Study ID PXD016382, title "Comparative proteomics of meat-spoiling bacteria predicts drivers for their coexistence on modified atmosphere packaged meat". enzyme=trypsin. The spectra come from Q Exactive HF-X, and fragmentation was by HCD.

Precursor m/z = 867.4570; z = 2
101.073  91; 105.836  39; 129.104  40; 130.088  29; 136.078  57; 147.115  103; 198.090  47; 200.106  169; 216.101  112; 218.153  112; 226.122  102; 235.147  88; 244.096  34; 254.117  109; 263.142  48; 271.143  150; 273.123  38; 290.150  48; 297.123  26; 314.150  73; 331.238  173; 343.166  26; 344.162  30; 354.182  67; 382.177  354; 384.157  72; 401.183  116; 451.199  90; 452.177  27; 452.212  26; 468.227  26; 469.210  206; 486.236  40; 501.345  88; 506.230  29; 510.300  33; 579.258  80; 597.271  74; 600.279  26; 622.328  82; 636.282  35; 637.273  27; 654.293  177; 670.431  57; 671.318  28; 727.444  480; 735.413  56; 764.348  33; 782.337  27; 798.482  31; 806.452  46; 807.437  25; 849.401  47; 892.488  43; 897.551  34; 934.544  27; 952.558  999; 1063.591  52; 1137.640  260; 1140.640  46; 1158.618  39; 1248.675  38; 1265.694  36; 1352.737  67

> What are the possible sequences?
[-17.0265]-QAAQSQGQPQPEGILAK
Probability correct: 99%

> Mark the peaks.
- 952.558: y9
- 727.444: y7
- 382.177: b4
- 1137.640: y11
- 469.210: b5
- 654.293: b7
- 331.238: y3
- 200.106: internal AQ
- 271.143: internal AAQ
- 401.183: internal QSQG
- 216.101: internal QS
- 218.153: y2
- 254.117: b3
- 147.115: y1
- 226.122: a3
- 101.073: imm. Q
- 451.199: b5-H2O
- 501.345: y5
- 622.328: internal PQPEGI
- 579.258: b6-H2O
- 597.271: b6
- 314.150: internal QGQ
- 1352.737: y13
- 354.182: a4
- 1063.591: y10-NH3
- 198.090: internal QS-H2O
- 129.104: y1-H2O
- 1248.675: y12-NH3
- 273.123: internal SQG
- 1265.694: y12
- 636.282: b7-H2O
- 510.300: internal PEGIL
- 764.348: b8-H2O
- 344.162: internal QSQ
- 130.088: y1-NH3
- 934.544: y9-H2O

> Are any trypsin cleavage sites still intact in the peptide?
No site was missed.

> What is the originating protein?
ATP-dependent Clp protease ATP-binding subunit (KIJ12_00385, A0A9Q3XTF5, Leuconostoc gasicomitatum), residues 73 to 89.